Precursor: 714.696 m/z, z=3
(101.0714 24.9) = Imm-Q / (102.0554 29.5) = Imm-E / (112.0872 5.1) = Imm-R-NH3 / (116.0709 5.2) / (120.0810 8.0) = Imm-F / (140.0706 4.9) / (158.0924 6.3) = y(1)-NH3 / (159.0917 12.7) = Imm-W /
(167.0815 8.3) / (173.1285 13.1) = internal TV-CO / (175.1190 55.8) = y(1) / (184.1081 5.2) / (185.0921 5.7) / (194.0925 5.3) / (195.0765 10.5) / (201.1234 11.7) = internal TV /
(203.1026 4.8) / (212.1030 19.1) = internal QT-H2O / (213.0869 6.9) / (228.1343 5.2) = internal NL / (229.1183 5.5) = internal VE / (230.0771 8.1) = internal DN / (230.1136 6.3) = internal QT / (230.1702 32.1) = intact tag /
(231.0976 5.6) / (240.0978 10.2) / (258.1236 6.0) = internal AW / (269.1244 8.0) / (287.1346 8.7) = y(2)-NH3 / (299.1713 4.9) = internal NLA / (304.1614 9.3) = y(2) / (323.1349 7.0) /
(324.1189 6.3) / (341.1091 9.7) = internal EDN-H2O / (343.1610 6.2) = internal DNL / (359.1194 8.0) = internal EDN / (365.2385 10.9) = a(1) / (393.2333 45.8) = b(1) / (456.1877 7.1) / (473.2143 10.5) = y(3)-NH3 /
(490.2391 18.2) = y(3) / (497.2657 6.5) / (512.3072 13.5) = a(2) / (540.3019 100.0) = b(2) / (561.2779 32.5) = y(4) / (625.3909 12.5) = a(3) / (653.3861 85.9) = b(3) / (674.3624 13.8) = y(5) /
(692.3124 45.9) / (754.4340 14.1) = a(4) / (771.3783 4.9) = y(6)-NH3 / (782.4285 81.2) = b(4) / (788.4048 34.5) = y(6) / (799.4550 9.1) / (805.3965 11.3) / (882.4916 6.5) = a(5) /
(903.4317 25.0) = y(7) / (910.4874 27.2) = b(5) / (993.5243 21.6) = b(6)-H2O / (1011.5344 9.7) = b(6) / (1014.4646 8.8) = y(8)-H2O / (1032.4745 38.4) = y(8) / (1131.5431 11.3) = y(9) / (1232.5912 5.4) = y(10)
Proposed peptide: [TMT6plex]-YFLEQTVEDNLAWER [0.99]
Modified residues: a TMT 6/10/11-plex tag on the N-terminus; Formula: C95[13C]4H145N22[15N]O30; Share of listed intensity explained: 84%; Cleavages seen: 14 of 14; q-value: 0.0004; Source protein: M-protein (Myom2, O55124); Location: 129-143; Precursor neutral mass: 2141.066 Da

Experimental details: The sample is from Mus musculus. Recorded for this sample: material: heart; mixed conditions: sexes and strains or genotypes in one TMT set; fraction: 3. Digest: trypsin. The instrument in this experiment was Q Exactive HF; ions were fragmented by HCD.